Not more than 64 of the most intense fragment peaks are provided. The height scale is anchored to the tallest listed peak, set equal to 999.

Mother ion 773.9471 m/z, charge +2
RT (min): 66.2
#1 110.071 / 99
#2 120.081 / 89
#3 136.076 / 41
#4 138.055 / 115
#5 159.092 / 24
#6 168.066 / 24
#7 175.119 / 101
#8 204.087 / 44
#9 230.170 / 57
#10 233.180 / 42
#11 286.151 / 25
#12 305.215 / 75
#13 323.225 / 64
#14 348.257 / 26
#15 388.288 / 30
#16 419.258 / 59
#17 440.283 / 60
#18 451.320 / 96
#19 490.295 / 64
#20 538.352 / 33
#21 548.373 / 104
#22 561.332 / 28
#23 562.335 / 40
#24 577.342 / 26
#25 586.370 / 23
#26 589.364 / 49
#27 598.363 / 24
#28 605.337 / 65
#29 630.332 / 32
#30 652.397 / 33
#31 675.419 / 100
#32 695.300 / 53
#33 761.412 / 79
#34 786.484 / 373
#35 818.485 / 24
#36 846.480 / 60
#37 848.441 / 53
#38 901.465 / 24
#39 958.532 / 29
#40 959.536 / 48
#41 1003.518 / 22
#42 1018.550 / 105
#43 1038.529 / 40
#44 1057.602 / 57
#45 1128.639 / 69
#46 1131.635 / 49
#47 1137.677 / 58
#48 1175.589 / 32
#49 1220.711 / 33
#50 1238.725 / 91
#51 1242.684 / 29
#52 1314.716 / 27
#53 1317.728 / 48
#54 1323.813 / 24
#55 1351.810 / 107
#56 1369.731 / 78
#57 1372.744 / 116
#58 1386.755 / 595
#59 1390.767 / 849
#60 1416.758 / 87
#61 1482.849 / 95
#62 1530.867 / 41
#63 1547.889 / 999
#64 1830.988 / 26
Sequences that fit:
  (tmtpro)-NAVGDSLGILQR (0.99)
PTMs: a TMTpro tag on the N-terminus
Chemical formula: C60[13C]7H116N18[15N]2O21
Mass error: -0.2 ppm
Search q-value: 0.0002
Protein match: Vesicular glutamate transporter 3 (Slc17a8, Q7TSF2)
Organism: Rattus norvegicus
Identified fragments: 175.119 y1, 286.151 y2-NH3, 305.215 whole tag, 419.258 b1, 490.295 b2, 586.370 y5, 589.364 b3, 761.412 b5, 786.484 y7, 848.441 b6, 958.532 y9, 1018.550 b8, 1057.602 y10, 1128.639 y11, 1131.635 b9

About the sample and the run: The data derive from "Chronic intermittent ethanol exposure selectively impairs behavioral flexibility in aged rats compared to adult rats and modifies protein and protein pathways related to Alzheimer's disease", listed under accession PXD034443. Organism(s): Rattus norvegicus. Sample details: material: hippocampus; time: aged (70 weeks old at start); tmt mix: ethanol gavage and water gavage rats; fraction: 4. Peptides were produced with trypsin as the protease. Mass spectrometer: Q Exactive HF.